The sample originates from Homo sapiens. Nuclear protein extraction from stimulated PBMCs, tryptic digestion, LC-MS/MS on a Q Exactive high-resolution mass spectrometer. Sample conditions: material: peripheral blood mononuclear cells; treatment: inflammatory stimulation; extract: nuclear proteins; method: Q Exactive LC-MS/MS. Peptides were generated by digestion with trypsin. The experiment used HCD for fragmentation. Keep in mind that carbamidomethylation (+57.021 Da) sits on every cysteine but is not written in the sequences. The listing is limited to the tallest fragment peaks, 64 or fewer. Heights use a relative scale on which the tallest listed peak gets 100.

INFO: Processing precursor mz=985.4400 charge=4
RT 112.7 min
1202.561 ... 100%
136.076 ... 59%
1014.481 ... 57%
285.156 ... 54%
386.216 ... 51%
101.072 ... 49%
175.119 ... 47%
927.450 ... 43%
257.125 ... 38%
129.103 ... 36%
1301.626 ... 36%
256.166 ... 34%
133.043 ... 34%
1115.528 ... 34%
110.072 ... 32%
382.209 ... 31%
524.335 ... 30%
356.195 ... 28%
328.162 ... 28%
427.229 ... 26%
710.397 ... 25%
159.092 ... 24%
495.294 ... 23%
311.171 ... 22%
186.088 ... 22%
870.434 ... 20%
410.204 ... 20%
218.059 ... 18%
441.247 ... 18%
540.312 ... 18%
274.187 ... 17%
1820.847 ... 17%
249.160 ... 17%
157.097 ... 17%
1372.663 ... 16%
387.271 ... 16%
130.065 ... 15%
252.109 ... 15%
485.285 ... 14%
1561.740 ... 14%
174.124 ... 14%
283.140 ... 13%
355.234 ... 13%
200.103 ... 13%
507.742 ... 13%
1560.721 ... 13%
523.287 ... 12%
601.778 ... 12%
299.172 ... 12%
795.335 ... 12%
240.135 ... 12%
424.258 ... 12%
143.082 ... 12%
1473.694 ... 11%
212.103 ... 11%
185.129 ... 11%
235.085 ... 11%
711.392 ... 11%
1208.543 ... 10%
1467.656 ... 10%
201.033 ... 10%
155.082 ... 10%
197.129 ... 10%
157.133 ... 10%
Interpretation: VGQAALYGCGCWAEN[Deamidated]TGAHNPYSTAVSTSGCGEHLVR
Match confidence: possible, 45%
Other candidates: VGQAALYGCGCWAENTGAHN[Deamidated]PYSTAVSTSGCGEHLVR (possible, 40%); VGQAALYGCGCWAENTGAHNPYSTAVSTSGCGEHLVR as its M+1 isotope (unlikely, 10%)
From protein: Threonine aspartase 1 (TASP1, Q9H6P5)
Peak assignments under the best match:
| m/z | ion |
|---|---|
| 175.119 | y1 |
| 274.187 | y2 |
| 387.271 | y3 |
| 524.335 | y4 |
| 710.397 | y6 |
| 870.434 | y7 |
| 927.450 | y8 |
| 1014.481 | y9 |
| 507.742 | y9(2+) |
| 1115.528 | y10 |
| 1202.561 | y11 |
| 601.778 | y11(2+) |
| 1301.626 | y12 |
| 1372.663 | y13 |
| 1473.694 | y14 |
| 1560.721 | y15 |
| 1820.847 | y17 |
| 1208.543 | y23(2+) |
| 157.097 | b2 |
| 285.156 | b3 |
| 356.195 | b4 |
| 427.229 | b5 |
| 540.312 | b6 |
| 410.204 | b5-17 |
| 523.287 | b6-17 |
| 129.103 | a2 |
| 143.082 | int. AA |
| 157.133 | int. AL-28 |
| 185.129 | int. AL |
| 186.088 | int. GQ |
| 200.103 | int. QA |
| 212.103 | int. NP |
| 218.059 | int. GC |
| 252.109 | int. HN |
| 256.166 | int. AAL |
| 257.125 | int. GQA |
| 328.162 | int. GQAA |
| 101.072 | immonium Q |
| 110.072 | immonium H |
| 133.043 | immonium C(cam) |
| 136.076 | immonium Y |
| 159.092 | immonium W |